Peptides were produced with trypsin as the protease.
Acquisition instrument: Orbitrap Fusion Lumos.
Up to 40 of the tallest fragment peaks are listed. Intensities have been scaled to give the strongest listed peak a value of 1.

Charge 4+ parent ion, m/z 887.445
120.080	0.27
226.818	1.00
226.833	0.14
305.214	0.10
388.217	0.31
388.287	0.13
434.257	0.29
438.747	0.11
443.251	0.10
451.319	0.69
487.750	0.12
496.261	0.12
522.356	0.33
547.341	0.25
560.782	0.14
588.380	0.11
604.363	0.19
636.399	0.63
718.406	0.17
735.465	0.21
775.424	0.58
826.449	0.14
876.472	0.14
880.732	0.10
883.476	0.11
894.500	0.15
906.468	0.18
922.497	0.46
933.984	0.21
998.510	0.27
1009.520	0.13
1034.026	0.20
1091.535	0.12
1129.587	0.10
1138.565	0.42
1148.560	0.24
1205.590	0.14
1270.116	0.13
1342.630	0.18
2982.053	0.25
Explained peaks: 451.319 y1, 522.356 y2, 636.399 y3, 735.465 y4, 876.472 y12^2, 933.984 y13^2, 998.510 y14^2, 1034.026 y15^2, 1091.535 y16^2, 1148.560 y17^2, 434.257 b1, 547.341 b2, 604.363 b3, 718.406 b4, 775.424 b5, 922.497 b6, 1009.520 b7, 1138.565 b8, 1342.630 b21^2, 894.500 a6, 120.080 immonium F, 305.214 whole tag
Peptide: [TMTpro]-EIGNGFSELNDAEDQAERFQEQVNAK[TMTpro] (prob. 99%)
Mods: a TMTpro tag on the N-terminus and a TMTpro tag on K26; Calculated monoisotopic mass: 3545.7520 Da; Cleavages seen: 19 of 25; Neutral mass: 3545.751 Da